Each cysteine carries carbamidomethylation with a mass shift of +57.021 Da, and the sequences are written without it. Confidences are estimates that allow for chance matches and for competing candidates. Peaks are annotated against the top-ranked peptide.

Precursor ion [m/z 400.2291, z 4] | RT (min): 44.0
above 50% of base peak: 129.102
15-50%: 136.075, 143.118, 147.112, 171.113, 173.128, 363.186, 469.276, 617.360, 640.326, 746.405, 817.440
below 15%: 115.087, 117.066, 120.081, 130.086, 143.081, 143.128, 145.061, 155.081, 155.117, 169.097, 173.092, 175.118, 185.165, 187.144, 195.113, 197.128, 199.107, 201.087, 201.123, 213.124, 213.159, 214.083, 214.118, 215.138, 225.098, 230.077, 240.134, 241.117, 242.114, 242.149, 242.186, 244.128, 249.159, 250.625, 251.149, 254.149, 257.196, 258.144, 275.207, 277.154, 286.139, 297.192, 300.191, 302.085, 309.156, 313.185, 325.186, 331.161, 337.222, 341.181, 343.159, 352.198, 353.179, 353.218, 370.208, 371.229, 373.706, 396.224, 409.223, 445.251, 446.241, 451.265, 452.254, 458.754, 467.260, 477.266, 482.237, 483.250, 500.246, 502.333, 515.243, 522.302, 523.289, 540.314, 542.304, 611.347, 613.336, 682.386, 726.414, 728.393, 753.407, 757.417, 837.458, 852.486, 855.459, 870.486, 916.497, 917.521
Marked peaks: 147.112 is y1 | 275.207 is y2 | 502.333 is y5 | 617.360 is y6 | 746.405 is y7 | 373.706 is y7 2+ | 817.440 is y8 | 409.223 is y8 2+ | 458.754 is y9 2+ | 313.185 is b3 | 370.208 is b4 | 469.276 is b5 | 540.314 is b6 | 611.347 is b7 | 682.386 is b8 | 852.486 is b10 | 129.102 is y1-H2O | 130.086 is y1-NH3 | 257.196 is y2-H2O | 728.393 is y7-H2O | 199.107 is b2-NH3 | 352.198 is b4-H2O | 353.179 is b4-NH3 | 451.265 is b5-H2O | 452.254 is b5-NH3 | 522.302 is b6-H2O | 523.289 is b6-NH3 | 214.118 is internal AAA | 230.077 is internal DGG | 242.114 is internal SPG | 242.149 is internal VAA | 254.149 is internal PGV | 325.186 is internal PGVA | 341.181 is internal SPGV | 343.159 is internal DGGL | 396.224 is internal PGVAA | 467.260 is internal PGVAAA
Match: KSPGVAAAVAEDGGLKK
Estimated confidence: secure
Elemental formula: C69H120N20O23 | Calculated mass: 1596.8835 Da | Error: +2.4 ppm | Matched intensity: 51% | Cleavages seen: 12 of 16 | Protein: DCN1-like protein 5 (DCUN1D5, Q9BTE7) | Organism: Homo sapiens | Neutral mass: 1596.887 Da | Residues the ladder does not order: K1-P3, G13-L15

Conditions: Species of origin: Homo sapiens. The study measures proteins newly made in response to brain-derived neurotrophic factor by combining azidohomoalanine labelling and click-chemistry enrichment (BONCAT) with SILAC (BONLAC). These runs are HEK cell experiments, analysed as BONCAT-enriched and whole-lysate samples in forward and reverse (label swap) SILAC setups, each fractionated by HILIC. Experimental condition: material: cultured cells; fraction: HILIC fraction 14. Digest: trypsin. For these spectra the fragmentation method was HCD.